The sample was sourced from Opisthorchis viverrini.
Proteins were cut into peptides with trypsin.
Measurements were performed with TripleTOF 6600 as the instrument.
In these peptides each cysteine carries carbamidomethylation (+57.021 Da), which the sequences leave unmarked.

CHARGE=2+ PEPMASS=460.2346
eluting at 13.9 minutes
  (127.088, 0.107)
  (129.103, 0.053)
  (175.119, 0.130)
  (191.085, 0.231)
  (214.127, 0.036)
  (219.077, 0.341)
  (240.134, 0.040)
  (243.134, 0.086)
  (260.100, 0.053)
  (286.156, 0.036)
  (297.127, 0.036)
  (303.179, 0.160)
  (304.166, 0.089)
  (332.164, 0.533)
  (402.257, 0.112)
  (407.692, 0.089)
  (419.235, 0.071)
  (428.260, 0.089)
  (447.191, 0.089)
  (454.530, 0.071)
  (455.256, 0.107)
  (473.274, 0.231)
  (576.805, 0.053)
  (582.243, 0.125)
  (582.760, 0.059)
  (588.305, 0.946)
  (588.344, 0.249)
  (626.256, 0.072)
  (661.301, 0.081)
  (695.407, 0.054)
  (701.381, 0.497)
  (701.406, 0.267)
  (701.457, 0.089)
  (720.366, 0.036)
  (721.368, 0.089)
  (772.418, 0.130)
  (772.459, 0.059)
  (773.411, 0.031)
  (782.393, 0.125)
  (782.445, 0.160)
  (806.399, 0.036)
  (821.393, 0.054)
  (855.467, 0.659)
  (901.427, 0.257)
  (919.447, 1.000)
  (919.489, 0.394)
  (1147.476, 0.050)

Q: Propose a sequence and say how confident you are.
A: M[Oxidation]AIDAVQR - very high

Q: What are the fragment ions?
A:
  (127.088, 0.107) ?
  (129.103, 0.053) ?
  (175.119, 0.130) y1
  (191.085, 0.231) a2
  (214.127, 0.036) ?
  (219.077, 0.341) b2
  (240.134, 0.040) ?
  (243.134, 0.086) ?
  (260.100, 0.053) ?
  (286.156, 0.036) y2-NH3
  (297.127, 0.036) ?
  (303.179, 0.160) y2
  (304.166, 0.089) a3
  (332.164, 0.533) b3
  (402.257, 0.112) ?
  (407.692, 0.089) ?
  (419.235, 0.071) ?
  (428.260, 0.089) ?
  (447.191, 0.089) b4
  (454.530, 0.071) ?
  (455.256, 0.107) ?
  (473.274, 0.231) y4
  (576.805, 0.053) ?
  (582.243, 0.125) ?
  (582.760, 0.059) ?
  (588.305, 0.946) y5
  (588.344, 0.249) ?
  (626.256, 0.072) ?
  (661.301, 0.081) ?
  (695.407, 0.054) ?
  (701.381, 0.497) ?
  (701.406, 0.267) y6
  (701.457, 0.089) ?
  (720.366, 0.036) ?
  (721.368, 0.089) ?
  (772.418, 0.130) y7
  (772.459, 0.059) ?
  (773.411, 0.031) ?
  (782.393, 0.125) ?
  (782.445, 0.160) ?
  (806.399, 0.036) ?
  (821.393, 0.054) ?
  (855.467, 0.659) ?
  (901.427, 0.257) ?
  (919.447, 1.000) ?
  (919.489, 0.394) ?
  (1147.476, 0.050) ?

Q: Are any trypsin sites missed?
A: No missed sites.

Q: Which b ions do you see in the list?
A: b2, b3 and b4.

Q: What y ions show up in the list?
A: y1, y2, y4, y5, y6 and y7.